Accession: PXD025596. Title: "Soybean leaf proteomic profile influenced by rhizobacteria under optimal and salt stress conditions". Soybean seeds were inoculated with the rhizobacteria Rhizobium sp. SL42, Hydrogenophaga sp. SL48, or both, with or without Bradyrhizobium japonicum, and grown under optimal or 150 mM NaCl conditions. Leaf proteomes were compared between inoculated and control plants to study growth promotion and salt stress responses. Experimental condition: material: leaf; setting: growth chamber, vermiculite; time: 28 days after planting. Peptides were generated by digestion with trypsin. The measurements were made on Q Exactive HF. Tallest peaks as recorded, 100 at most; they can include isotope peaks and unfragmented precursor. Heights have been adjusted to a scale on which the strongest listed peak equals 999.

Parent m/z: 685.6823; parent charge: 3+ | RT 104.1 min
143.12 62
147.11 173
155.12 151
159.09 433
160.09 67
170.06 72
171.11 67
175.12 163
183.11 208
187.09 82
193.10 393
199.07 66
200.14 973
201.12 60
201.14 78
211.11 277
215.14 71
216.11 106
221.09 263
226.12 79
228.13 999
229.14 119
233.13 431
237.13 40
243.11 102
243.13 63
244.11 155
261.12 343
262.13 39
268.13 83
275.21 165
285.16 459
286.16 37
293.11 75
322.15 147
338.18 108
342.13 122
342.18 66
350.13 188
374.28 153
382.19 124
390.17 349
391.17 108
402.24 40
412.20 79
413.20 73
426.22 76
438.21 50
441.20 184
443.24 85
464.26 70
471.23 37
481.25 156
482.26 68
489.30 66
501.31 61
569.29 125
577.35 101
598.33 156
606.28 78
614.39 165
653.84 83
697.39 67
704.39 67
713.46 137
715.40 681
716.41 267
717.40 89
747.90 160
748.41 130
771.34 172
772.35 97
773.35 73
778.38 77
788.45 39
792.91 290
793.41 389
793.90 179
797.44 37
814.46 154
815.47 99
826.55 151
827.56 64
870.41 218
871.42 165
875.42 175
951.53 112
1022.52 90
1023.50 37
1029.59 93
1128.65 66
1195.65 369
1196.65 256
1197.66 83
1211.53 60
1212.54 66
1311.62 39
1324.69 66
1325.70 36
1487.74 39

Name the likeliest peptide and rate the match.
{"NLGWPYEPFHVPEDVKK": "near certain, 99%"}

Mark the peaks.
147.11  y1
275.21  y2
374.28  y3
489.30  y4
715.40  y6
814.46  y7
951.53  y8
1195.65  y10
598.33  y10²⁺
1324.69  y11
1487.74  y12
792.91  y13²⁺
228.13  b2
285.16  b3
471.23  b4
697.39  y6-H2O
797.44  y7-NH3
653.84  y11-H2O²⁺
211.11  b2-NH3
268.13  b3-NH3
200.14  a2
443.24  a4
143.12  int. LG-CO
171.11  int. LG
216.11  int. GW-CO
233.13  int. PY-CO
237.13  int. HV
244.11  int. GW
261.12  int. PY
293.11  int. YE
342.13  int. PED
382.19  int. PFH
390.17  int. PYE
441.20  int. VPED
481.25  int. PFHV
569.29  int. PEDVK
771.34  int. PYEPFH
159.09  Imm-W
160.09  Imm-W 13C
201.14  a2 13C
229.14  b2 13C
262.13  int. PY 13C
286.16  b3 13C
391.17  int. PYE 13C
482.26  int. PFHV 13C
716.41  y6 13C
717.40  y6 13C2
772.35  int. PYEPFH 13C
773.35  int. PYEPFH 13C2
793.41  y13²⁺ 13C
793.90  y13²⁺ 13C2
815.47  y7 13C
1196.65  y10 13C
1197.66  y10 13C2
1325.70  y11 13C

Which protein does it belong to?
transketolase (LOC100781676, I1LFG4), residues 356 to 372; it is shared, with other genes numbering 1.

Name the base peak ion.
The peak at m/z 228.13 is assigned to b2, which represents the first 2 residues (NL), charge 1+.

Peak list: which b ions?
b2, b3 and b4.

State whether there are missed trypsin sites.
1 left uncut: after K16.